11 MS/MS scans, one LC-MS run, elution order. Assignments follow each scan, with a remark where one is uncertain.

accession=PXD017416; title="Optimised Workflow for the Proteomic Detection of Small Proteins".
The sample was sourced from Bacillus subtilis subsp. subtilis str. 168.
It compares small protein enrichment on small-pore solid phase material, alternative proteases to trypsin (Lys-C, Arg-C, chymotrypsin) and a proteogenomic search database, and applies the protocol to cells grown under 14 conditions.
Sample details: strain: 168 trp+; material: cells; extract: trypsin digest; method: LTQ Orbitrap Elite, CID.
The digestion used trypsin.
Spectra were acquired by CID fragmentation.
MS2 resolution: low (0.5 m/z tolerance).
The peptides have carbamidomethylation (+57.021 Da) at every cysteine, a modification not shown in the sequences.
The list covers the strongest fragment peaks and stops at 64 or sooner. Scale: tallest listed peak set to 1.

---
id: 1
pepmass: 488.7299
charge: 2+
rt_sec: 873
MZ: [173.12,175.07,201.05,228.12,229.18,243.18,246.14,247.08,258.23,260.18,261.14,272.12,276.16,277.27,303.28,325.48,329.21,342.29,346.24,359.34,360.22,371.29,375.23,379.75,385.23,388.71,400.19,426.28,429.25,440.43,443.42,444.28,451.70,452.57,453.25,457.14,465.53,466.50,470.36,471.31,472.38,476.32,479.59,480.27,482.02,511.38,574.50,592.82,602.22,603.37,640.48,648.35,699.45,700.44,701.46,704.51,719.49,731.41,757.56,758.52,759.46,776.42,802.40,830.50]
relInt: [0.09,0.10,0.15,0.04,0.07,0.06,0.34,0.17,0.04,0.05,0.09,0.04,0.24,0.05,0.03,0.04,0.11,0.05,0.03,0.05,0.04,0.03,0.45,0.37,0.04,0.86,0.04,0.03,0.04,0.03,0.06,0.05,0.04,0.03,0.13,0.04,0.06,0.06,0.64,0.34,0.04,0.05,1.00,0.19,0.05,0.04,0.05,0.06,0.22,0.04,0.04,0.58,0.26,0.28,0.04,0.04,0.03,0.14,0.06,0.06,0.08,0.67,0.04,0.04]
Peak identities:
  175.07 y1
  246.14 y2
  375.23 y3
  648.35 y5
  776.42 y6
  388.71 y6(2+)
  453.25 y7(2+)
  201.05 b2
  329.21 b3
  602.22 b5
  731.41 b6
  802.40 b7
  228.12 y2-18
  229.18 y2-17
  759.46 y6-17
  173.12 a2
  479.59 precursor-18(2+)
  603.37 b5 iso1
Peptide: AEQCIEAR
Confidence: 85%
Lower-ranked matches: something unlisted (confidence 15%)
Modifications: only the fixed ones

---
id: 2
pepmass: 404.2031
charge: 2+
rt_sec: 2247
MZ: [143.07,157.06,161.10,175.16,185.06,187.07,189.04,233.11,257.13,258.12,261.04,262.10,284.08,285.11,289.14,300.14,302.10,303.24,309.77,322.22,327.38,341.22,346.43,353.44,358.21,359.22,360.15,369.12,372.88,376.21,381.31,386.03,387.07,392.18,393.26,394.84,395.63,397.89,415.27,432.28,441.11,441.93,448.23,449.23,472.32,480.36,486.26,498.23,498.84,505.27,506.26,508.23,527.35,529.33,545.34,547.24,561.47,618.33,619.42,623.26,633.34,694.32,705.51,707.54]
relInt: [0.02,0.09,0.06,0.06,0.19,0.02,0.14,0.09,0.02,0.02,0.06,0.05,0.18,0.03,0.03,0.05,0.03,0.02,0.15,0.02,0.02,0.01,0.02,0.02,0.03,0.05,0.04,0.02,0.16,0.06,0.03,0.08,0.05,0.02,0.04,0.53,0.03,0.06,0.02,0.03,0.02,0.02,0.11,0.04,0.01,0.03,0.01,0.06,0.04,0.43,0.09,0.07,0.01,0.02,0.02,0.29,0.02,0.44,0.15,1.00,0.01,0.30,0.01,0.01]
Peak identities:
  175.16 y1
  322.22 y2
  393.26 y3
  508.23 y4
  623.26 y5
  694.32 y6
  185.06 b2
  300.14 b3
  415.27 b4
  376.21 y3-17
  157.06 y1-18 or a2
  394.84 precursor-18(2+)
Peptide: IADDAFR
Confidence: 90%
Modifications: none

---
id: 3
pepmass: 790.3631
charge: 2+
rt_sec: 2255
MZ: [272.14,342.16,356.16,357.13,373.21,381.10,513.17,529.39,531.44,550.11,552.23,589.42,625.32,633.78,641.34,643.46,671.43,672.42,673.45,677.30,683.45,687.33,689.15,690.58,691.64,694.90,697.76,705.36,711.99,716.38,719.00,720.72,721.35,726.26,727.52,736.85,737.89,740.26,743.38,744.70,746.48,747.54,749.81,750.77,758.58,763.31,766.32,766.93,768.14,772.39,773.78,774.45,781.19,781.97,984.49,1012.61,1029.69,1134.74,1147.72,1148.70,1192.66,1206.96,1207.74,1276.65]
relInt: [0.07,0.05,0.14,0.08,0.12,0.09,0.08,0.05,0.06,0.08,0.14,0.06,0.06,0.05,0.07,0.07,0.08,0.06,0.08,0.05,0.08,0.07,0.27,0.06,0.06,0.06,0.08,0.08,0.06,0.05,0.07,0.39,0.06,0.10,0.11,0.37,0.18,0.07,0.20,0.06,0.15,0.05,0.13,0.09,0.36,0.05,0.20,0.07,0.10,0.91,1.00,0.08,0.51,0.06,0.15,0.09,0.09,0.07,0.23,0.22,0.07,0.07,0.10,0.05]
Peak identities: no assignments
Peptide: unidentified

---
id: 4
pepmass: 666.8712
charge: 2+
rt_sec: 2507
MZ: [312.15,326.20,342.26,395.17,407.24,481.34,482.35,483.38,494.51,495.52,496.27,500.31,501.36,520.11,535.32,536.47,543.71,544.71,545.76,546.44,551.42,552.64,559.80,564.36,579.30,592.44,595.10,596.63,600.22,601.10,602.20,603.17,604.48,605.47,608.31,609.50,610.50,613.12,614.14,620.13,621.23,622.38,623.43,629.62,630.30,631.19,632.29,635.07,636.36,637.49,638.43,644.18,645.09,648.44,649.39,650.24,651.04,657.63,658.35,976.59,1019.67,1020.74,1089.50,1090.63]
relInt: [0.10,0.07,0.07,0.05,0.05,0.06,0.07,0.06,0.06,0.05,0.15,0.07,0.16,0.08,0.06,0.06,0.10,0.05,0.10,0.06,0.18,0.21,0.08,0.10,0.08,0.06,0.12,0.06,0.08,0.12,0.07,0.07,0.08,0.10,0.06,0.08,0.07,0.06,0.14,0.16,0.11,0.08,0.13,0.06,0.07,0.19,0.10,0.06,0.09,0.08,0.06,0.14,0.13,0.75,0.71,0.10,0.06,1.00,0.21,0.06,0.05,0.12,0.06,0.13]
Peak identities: no assignments
Peptide: unidentified

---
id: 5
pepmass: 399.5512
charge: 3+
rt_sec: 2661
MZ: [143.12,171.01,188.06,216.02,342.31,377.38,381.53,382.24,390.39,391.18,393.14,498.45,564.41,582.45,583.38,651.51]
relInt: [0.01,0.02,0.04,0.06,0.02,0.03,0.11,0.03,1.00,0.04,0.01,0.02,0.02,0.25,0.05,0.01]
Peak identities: no assignments
Peptide: no reliable match

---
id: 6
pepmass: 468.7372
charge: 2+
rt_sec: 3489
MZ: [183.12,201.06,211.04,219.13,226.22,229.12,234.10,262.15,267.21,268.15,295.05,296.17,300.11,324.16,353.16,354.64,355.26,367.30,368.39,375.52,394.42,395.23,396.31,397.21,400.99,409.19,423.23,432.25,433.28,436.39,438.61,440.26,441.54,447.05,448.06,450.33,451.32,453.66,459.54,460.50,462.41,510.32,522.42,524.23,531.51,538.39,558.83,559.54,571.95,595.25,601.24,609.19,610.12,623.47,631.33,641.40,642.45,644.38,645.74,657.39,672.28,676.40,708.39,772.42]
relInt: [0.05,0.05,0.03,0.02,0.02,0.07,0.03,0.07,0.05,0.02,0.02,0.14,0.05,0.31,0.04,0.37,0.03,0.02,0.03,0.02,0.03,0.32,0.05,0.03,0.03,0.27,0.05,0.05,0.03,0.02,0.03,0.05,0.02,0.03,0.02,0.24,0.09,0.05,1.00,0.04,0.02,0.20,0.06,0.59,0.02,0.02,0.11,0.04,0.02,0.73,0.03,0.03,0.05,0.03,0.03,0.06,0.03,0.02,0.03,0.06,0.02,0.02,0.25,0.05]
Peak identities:
  262.15 y2
  409.19 y3
  524.23 y4
  595.25 y5
  708.39 y6
  354.64 y6(2+)
  229.12 b2
  211.04 b2-18
  324.16 b3-18
  510.32 b5-18
  657.39 b6-18
  772.42 b7-18
  201.06 a2
  395.23 b4-18 or y7-18(2+)
  459.54 precursor-18(2+)
Peptide: EVIADFDK
Confidence: 90%
Modifications: none

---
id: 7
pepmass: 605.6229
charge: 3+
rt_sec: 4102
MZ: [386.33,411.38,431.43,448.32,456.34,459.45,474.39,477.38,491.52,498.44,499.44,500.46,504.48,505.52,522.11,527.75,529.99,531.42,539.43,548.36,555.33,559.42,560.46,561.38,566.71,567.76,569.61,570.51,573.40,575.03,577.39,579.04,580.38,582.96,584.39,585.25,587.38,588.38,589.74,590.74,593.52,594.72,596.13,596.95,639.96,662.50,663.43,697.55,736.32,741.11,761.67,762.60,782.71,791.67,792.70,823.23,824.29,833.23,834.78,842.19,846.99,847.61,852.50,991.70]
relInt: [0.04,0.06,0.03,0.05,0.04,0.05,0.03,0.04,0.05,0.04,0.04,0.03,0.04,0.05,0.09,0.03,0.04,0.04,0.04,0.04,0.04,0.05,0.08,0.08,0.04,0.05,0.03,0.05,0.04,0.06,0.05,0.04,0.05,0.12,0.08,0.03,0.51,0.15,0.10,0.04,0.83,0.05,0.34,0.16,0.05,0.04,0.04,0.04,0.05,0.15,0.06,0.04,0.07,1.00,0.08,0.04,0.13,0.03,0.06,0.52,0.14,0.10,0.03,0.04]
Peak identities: no assignments
Peptide: no confident match

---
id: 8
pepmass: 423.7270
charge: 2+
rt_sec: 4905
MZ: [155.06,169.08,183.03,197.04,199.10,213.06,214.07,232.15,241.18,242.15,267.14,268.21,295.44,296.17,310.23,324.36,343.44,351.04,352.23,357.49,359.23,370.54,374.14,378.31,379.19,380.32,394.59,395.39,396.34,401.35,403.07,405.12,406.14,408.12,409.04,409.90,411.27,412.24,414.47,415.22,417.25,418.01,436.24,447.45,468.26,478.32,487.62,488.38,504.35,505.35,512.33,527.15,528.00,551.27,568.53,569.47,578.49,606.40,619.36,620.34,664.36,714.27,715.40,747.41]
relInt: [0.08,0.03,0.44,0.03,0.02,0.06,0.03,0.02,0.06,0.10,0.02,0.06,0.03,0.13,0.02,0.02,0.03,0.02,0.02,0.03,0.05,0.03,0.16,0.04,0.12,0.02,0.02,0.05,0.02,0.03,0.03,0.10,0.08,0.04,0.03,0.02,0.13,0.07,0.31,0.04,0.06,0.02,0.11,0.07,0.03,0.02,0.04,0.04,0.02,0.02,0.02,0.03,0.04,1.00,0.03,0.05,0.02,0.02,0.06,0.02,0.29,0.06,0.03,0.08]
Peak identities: no assignments
Peptide: unknown

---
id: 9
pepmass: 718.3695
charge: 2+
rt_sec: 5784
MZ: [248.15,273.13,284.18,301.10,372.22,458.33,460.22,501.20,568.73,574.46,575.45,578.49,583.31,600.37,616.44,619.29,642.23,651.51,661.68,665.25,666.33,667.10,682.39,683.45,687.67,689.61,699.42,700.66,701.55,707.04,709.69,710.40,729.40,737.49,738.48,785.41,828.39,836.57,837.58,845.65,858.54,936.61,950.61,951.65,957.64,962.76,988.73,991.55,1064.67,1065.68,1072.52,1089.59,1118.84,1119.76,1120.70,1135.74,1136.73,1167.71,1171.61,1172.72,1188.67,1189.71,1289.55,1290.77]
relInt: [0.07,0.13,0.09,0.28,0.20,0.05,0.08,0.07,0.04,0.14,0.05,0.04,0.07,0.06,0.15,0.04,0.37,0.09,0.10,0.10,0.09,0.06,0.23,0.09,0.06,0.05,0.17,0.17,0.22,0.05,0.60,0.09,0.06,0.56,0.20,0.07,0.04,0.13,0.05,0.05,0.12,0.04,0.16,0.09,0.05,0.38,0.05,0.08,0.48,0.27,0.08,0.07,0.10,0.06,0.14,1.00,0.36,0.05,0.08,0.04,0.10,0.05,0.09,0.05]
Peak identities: no assignments
Peptide: no confident match

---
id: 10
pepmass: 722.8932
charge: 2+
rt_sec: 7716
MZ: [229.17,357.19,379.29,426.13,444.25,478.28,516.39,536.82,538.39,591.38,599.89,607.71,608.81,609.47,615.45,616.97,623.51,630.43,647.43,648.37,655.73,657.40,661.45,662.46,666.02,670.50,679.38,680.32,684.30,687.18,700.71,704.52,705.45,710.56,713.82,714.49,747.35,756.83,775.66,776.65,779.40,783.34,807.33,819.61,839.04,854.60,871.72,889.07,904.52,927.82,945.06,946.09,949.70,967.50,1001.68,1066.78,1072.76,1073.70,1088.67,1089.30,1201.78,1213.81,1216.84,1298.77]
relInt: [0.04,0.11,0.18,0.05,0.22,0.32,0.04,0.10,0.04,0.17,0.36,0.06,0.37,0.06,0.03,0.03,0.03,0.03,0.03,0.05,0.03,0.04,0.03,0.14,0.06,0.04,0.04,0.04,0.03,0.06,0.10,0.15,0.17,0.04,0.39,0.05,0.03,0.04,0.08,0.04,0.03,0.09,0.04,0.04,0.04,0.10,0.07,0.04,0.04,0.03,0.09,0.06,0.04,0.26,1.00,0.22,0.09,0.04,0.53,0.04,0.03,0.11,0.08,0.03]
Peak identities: no assignments
Peptide: no peptide assigned

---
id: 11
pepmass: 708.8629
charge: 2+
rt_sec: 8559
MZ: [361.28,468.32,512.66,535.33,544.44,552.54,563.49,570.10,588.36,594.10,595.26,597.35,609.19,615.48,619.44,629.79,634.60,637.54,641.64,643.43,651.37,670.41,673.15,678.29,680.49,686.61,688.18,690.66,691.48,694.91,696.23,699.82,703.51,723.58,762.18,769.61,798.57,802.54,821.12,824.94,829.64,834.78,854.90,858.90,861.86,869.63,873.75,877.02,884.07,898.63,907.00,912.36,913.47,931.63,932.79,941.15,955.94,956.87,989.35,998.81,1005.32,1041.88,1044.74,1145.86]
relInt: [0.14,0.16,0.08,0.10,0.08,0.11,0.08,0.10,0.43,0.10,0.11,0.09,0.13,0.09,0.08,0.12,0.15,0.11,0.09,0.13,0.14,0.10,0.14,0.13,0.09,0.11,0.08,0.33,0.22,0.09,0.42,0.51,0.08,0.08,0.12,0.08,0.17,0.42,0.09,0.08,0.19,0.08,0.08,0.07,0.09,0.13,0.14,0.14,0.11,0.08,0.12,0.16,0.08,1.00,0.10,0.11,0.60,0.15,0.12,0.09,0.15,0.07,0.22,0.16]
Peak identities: no assignments
Peptide: none found